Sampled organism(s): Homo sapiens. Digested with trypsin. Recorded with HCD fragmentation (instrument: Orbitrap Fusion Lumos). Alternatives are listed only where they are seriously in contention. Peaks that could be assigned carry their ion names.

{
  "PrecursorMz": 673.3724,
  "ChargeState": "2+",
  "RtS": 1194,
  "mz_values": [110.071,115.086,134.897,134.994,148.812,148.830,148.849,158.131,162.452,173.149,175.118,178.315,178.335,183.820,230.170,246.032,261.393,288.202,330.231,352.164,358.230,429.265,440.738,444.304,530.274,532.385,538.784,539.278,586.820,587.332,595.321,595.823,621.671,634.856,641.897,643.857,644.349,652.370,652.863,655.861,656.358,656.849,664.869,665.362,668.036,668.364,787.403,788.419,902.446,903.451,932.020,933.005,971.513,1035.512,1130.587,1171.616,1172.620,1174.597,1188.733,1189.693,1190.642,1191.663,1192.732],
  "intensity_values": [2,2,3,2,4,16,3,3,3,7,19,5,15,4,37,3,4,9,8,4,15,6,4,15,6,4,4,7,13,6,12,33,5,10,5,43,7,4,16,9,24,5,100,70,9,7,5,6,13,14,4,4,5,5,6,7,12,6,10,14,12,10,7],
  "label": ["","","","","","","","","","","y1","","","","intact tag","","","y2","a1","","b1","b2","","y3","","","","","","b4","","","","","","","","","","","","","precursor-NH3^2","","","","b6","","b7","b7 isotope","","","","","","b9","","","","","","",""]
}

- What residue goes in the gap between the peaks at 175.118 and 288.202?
  The separation is 113.084, consistent with leucine or isoleucine (L/I) at residue mass 113.084.

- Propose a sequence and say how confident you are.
  (+229.16)-QASAAEDRIR
Certainty: almost certain
Other possibilities: none close

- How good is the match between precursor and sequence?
  Error in ppm: -0.8 (calculated m/z 673.3729).

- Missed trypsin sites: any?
  The sequence shows 1: after R8.